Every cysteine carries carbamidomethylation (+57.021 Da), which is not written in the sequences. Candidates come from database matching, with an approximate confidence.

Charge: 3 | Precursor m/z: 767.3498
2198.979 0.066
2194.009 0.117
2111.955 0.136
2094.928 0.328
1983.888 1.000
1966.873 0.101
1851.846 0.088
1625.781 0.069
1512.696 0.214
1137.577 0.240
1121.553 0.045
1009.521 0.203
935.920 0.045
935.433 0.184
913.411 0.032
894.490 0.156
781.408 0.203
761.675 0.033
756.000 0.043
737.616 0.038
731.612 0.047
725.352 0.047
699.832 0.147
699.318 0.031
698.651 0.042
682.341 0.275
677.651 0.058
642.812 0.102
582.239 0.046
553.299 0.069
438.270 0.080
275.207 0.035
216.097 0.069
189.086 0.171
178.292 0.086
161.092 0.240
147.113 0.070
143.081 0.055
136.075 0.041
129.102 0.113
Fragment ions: 147.113 = y1 +K, 275.207 = y2 +K, 438.270 = y3 +Y, 553.299 = y4 +D, 682.341 = y5 +E, 781.408 = y6 +V, 894.490 = y7 +L, 1009.521 = y8 +D, 1137.577 = y9 +Q, 642.812 = y10(2+) +M(ox), 699.832 = y11(2+) +N, 1512.696 = y12 +N, 1625.781 = y13 +L, 935.433 = y15(2+) +S(fo)E, 1983.888 = y16 +N, 2111.955 = y17 +Q, 2198.979 = y18 +S, 189.086 = b2 +TS, 129.102 = y1-H2O, 1851.846 = y15-H2O, 1966.873 = y16-NH3, 2094.928 = y17-NH3, 161.092 = a2, 761.675 = precursor-NH3(3+), 216.097 = int. SQ, 136.075 = imm Y
Call: TSQNS(fo)ELNNM(ox)QDLVEDYKK
Posterior probability: 85%
Calculated monoisotopic mass: 2299.0274 Da | Error: +0.1 ppm | Matched intensity: 86% | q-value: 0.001 | Observed mass: 2299.028 Da | Order taken from the database: S5-E6

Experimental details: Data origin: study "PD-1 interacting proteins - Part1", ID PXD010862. The material is from Mus musculus. The sample: material: CD4+ effector T cells; extract: Strep-Tactin affinity purification of PD-1 complexes. The protease here was trypsin. Instrument: Orbitrap Fusion Lumos. Charge deconvolution was applied to those fragments whose charge was readable.